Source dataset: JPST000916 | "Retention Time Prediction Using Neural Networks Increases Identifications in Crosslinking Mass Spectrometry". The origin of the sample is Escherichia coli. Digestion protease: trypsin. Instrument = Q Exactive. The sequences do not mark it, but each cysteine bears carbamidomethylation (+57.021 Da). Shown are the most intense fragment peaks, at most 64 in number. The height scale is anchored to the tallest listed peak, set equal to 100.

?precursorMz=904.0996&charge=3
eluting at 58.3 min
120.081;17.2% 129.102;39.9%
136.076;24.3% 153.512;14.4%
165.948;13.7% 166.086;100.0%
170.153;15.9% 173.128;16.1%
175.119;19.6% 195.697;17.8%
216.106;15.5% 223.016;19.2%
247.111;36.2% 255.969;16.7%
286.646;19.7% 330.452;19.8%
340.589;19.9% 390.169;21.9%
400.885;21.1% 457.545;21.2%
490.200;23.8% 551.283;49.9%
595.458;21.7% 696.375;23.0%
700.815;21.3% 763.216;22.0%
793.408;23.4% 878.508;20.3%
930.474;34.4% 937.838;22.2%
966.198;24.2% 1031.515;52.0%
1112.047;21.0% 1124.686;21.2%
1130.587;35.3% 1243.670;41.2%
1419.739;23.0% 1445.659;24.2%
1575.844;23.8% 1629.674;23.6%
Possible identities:
  VM[Oxidation]QDLAEEGMTM[Oxidation]VIVTHEIGFAEK, low
  VM[Oxidation]QDLAEEGM[Oxidation]TMVIVTHEIGFAEK, low
Localization is not certain.
Organism: Escherichia coli
Labelled peaks under the best match:
120.081;17.2%[immonium F] 129.102;39.9%[y1-H2O]
136.076;24.3%[?] 153.512;14.4%[?]
165.948;13.7%[?] 166.086;100.0%[?]
170.153;15.9%[?] 173.128;16.1%[?]
175.119;19.6%[?] 195.697;17.8%[?]
216.106;15.5%[?] 223.016;19.2%[?]
247.111;36.2%[b2] 255.969;16.7%[?]
286.646;19.7%[?] 330.452;19.8%[?]
340.589;19.9%[?] 390.169;21.9%[?]
400.885;21.1%[?] 457.545;21.2%[?]
490.200;23.8%[b4] 551.283;49.9%[y5]
595.458;21.7%[?] 696.375;23.0%[?]
700.815;21.3%[?] 763.216;22.0%[?]
793.408;23.4%[y7] 878.508;20.3%[?]
930.474;34.4%[y8] 937.838;22.2%[?]
966.198;24.2%[?] 1031.515;52.0%[y9]
1112.047;21.0%[?] 1124.686;21.2%[?]
1130.587;35.3%[y10] 1243.670;41.2%[y11]
1419.739;23.0%[?] 1445.659;24.2%[?]
1575.844;23.8%[?] 1629.674;23.6%[?]